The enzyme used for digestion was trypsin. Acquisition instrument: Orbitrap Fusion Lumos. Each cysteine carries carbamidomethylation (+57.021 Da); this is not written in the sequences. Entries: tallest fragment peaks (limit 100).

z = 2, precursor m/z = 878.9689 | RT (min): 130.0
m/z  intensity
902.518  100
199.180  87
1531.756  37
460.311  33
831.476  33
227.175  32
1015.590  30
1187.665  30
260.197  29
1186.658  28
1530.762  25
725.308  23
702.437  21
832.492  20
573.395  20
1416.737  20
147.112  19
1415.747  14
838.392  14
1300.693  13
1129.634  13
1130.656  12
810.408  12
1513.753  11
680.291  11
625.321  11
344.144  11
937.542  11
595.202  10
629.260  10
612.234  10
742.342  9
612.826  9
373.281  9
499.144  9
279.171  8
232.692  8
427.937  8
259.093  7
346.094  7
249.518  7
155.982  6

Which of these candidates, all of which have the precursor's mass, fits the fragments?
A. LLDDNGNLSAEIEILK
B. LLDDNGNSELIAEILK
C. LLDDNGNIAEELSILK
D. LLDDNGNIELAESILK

C
b and y ion matches: 12 for A, 11 for B, 16 for C and 13 for D.

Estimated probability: 0.99
Peak assignments: 147.112: y1; 199.180: a2; 227.175: b2; 259.093: int EE; 260.197: y2; 344.144: int LDD; 373.281: y3; 460.311: y4; 573.395: y5; 702.437: y6; 725.308: b7-17; 742.342: b7; 831.476: y7; 838.392: b8-17; 902.518: y8; 1015.590: y9; 1129.634: y10; 1186.658: y11; 1187.665: y11+i; 1300.693: y12; 1415.747: y13; 1513.753: y14-17; 1530.762: y14; 1531.756: y14+i